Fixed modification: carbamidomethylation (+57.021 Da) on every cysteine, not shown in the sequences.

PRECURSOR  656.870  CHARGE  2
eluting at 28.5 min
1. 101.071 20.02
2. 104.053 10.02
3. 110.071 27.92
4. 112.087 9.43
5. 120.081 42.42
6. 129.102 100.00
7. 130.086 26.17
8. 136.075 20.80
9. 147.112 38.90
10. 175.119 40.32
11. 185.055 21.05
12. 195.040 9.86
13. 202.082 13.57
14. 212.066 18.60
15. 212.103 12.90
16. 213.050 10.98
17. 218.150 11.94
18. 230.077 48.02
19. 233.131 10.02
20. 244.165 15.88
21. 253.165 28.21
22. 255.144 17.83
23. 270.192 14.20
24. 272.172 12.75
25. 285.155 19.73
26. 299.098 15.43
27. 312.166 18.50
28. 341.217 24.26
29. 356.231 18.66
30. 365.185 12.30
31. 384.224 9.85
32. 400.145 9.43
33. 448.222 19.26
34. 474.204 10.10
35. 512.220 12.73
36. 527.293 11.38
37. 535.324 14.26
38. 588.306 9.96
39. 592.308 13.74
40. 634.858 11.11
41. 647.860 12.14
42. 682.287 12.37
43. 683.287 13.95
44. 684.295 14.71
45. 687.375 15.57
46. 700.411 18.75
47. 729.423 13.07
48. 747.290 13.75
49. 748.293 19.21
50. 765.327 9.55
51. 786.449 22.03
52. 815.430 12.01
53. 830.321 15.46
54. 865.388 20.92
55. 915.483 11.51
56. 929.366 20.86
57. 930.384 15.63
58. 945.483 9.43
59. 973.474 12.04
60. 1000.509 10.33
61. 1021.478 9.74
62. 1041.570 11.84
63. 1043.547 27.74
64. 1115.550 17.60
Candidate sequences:
- LRQEVVSTAGPR (0.99)
Modified residues: none | Elemental formula: C55H97N19O18 | Calculated mass: 1311.7259 Da | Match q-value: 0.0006 | Organism: Homo sapiens | Precursor neutral mass: 1311.725 Da | Stretches of unproven order: L1-R2, S7-G10
Peak identities: {"175.119": "y1", "253.165": "b2-NH3", "1043.547": "y10", "786.449": "y8", "101.071": "imm Q", "312.166": "y3-NH3", "255.144": "y2-NH3", "687.375": "y7", "270.192": "b2", "272.172": "y2", "647.860": "precursor-H2O++", "1041.570": "b10", "915.483": "y9", "527.293": "b4", "588.306": "y6", "112.087": "imm R-NH3"}

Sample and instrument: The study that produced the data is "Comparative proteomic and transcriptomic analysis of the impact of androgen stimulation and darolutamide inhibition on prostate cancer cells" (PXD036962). The analysed material came from Homo sapiens. Sample details: strain: VCaP; material: prostate cancer cell line. Enzyme: trypsin. Peptides were fragmented with HCD and the spectra were recorded on Q Exactive Plus.